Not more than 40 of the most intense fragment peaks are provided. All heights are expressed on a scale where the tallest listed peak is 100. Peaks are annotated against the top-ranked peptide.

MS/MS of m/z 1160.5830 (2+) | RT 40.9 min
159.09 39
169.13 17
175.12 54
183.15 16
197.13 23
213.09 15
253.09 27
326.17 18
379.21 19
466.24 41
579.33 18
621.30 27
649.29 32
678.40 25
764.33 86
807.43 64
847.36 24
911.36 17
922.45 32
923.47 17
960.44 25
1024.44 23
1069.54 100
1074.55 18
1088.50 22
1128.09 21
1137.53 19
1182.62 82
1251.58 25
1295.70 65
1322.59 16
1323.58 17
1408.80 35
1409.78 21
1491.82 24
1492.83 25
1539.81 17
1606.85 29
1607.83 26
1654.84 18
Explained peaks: y_1 175.12; y_3 379.21; y_4 466.24; y_5 579.33; y_6 678.40; y_7 807.43; y_8 922.45; y_9 1069.54; y_10 1182.62; y_11 1295.70; y_12 1408.80; y_13 1539.81; y_14 1654.84; b_3-NH3 326.17; b_6-NH3 649.29; b_7-NH3 764.33; DH internal 253.09
Possible identities:
1) QLTADHDMLLIFDEVISGFR, very likely
Precursor error: -2.4 ppm | Explained intensity: 59% | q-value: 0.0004 | Measured neutral mass: 2319.151 Da | Order not shown by the fragments: Q1-H6, G18-F19

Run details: The sample was sourced from Nitrospira moscoviensis. Experimental condition: strain: M-1; genome: NZ_CP011801.1; material: cells; medium: NOB mineral salts medium with nitrite; setting: membrane bioreactor, steady state; extract: membrane protein fraction (DDM solubilised). Enzyme: trypsin. Spectra from Q Exactive.